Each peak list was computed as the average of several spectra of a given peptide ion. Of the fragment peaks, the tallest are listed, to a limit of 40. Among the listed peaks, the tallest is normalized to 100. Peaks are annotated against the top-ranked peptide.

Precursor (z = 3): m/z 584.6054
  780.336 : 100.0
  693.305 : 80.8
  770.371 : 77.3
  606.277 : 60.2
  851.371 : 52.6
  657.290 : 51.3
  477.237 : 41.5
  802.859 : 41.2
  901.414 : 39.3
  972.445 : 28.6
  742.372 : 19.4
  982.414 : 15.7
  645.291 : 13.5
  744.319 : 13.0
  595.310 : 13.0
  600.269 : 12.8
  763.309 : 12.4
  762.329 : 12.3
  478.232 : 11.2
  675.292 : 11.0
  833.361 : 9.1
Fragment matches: y4 = 477.237 | y5 +E = 606.277 | y6 +S = 693.305 | y7 +S = 780.336 | y8 +A = 851.371 | y9 +M = 982.414 | y12²⁺ +HGI = 645.291 | y15²⁺ +SLD = 802.859 | b5 = 600.269 | b6 +G = 657.290 | b7 +I = 770.371 | b8 +M = 901.414 | b9 +A = 972.445 | y6-H2O = 675.292 | y7-H2O = 762.329 | y7-NH3 = 763.309 | y8-H2O = 833.361 | a7 = 742.372 | y4 isotope = 478.232
Best hit: FSLDHGIMASSENSTR
Probability: 99%
Modifications: none; Molecular formula: C72H114N22O27S; Calculated monoisotopic mass: 1750.7944 Da; Cleavages seen: 10 of 15

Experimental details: The sample was taken from Zea mays. The spectra were recorded with CID fragmentation.